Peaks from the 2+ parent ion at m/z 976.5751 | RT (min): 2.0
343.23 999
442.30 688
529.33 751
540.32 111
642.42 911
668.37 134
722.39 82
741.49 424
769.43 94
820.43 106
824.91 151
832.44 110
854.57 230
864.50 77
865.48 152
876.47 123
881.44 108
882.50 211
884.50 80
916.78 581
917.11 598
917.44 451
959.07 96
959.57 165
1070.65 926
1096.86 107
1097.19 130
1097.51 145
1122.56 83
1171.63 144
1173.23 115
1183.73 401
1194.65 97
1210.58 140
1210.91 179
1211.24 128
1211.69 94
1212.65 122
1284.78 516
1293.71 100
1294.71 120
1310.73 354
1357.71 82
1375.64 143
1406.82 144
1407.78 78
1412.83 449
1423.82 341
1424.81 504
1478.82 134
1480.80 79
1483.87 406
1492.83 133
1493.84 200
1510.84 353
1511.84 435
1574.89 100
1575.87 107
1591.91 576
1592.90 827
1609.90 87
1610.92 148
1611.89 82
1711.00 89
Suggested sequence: LQNLAQTLSELVLSVPVK
Probability correct: 99%
Mods: none
Molecular formula: C88H154N22O27
Error: +0.1 ppm
Matched intensity: 69%
Bond coverage: 12 of 17
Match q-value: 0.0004
Precursor neutral mass: 1951.136 Da
Labelled peaks: y3 343.23, y4 442.30, y5 529.33, y6 642.42, y7 741.49, y8 854.57, y10 1070.65, y11 1183.73, y12 1284.78, y13 1412.83, y14 1483.87, y16 1711.00, b5 540.32, b6 668.37, b8 882.50, b12 1310.73, b13 1423.82, b14 1510.84, b15 1609.90, b8-18 864.50, b8-17 865.48, b12-17 1293.71, b14-18 1492.83, b15-18 1591.91, b15-17 1592.90, b12-17 M+1 1294.71, b13 M+1 1424.81, b14-18 M+1 1493.84, b14 M+1 1511.84, b15 M+1 1610.92

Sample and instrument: The protease here was trypsin. For these measurements the instrument was LTQ Orbitrap Velos and fragmentation was done by CID.